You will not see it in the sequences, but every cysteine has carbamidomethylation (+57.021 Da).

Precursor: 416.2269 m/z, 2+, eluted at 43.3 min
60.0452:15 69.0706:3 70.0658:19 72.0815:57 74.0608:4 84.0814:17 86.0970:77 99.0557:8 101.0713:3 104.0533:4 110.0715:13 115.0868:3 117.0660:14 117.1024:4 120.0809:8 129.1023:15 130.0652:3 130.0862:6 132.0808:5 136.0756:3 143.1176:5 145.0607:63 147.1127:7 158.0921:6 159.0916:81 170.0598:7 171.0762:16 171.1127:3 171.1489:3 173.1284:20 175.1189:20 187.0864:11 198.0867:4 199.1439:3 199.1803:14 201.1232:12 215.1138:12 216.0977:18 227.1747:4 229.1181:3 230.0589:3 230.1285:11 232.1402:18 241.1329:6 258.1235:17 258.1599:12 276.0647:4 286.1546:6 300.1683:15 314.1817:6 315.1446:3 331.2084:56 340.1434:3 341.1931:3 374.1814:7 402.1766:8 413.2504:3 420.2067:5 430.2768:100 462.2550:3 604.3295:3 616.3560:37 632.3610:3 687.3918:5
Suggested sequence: SGAWVVGR
Reliability: near certain
Chemical formula: C37H58N12O10; Mass error: -0.8 ppm; Organism: Dicentrarchus labrax; Measured neutral mass: 830.439 Da
Identified fragments:
60.0452  a1+
72.0815  Imm-V
117.0660  a2+
145.0607  b2+
158.0921  y1-NH3+
159.0916  Imm-W
171.1489  internal VV-CO
175.1189  y1+
198.0867  b3-H2O+
199.1439  internal VV
215.1138  y2-NH3+
216.0977  b3+
230.1285  internal AW-CO
232.1402  y2+
258.1235  internal AW
258.1599  internal WV-CO
286.1546  internal WV
300.1683  y5-NH3++
314.1817  y3-NH3+
315.1446  internal GAW
331.2084  y3+
374.1814  a4+
402.1766  b4+
413.2504  y4-NH3+
430.2768  y4+
616.3560  y5+
687.3918  y6+

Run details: The sample derives from Dicentrarchus labrax. Conditions of this sample: material: liver; time: 85 days of feeding. Cleaved with trypsin. For these measurements the instrument was Q Exactive.